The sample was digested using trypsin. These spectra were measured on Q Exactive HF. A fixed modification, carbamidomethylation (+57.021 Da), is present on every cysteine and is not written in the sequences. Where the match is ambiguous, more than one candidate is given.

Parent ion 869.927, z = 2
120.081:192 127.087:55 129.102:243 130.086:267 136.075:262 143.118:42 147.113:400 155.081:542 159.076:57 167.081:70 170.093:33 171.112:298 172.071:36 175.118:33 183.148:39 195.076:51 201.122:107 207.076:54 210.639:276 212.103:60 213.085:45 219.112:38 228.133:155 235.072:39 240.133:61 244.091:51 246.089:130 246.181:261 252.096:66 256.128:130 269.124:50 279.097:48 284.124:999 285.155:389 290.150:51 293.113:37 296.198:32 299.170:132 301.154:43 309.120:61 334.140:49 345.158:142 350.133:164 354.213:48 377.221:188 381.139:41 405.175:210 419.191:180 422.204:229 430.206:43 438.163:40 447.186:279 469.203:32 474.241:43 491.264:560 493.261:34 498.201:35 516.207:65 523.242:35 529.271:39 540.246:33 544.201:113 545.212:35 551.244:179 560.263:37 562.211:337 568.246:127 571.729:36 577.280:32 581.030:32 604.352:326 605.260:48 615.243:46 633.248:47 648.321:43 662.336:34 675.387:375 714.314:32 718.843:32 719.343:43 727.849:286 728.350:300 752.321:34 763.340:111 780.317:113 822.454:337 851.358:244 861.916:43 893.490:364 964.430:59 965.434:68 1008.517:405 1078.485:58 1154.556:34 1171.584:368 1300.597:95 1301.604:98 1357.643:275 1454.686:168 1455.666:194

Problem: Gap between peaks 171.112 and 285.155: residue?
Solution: With a residue mass of 114.043, asparagine (N) matches the gap of 114.043.

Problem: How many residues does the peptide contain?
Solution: Length: 16 residues.

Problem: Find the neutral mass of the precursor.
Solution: Using (m/z − 1.00728) × 2, the mass is 1737.839 Da.

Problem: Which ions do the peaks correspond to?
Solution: immonium F 120.08; internal PG-CO 127.09; y1-H2O 129.10; y1-NH3 130.09; immonium Y 136.08; a2 143.12; y1 147.11; internal PG 155.08; b2 171.11; internal GN 172.07; internal NP 212.10; internal AF 219.11; internal IN 228.13; internal NM 246.09; y2 246.18; internal GNP 269.12; internal YD 279.10; internal PGE 284.12; b3 285.16; internal AFA 290.15; internal EY 293.11; internal AIN 299.17; internal DAF 334.14; internal NMV 345.16; internal GEY 350.13; y3 377.22; internal DAFA 405.18; b5-NH3 422.20; internal AINM 430.21; internal PGEY 447.19; y4-NH3 474.24; y4 491.26; b6-NH3 551.24; internal PGEYD 562.21; y5 604.35; internal PGEYDA 633.25; y6 675.39; b7-NH3 714.31; y13-H2O(2+) 718.84; y13-NH3(2+) 719.34; y13(2+) 727.85; y13(2+) isotope 728.35; y7 822.45; y8 893.49; y9 1008.52; y10-NH3 1154.56; y10 1171.58; y12 1357.64; y13 1454.69; y13 isotope 1455.67

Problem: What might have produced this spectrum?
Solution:
#1 LGNPGEYDAFAINMVK (confidence 0.99)

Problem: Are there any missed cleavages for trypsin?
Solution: Zero missed sites.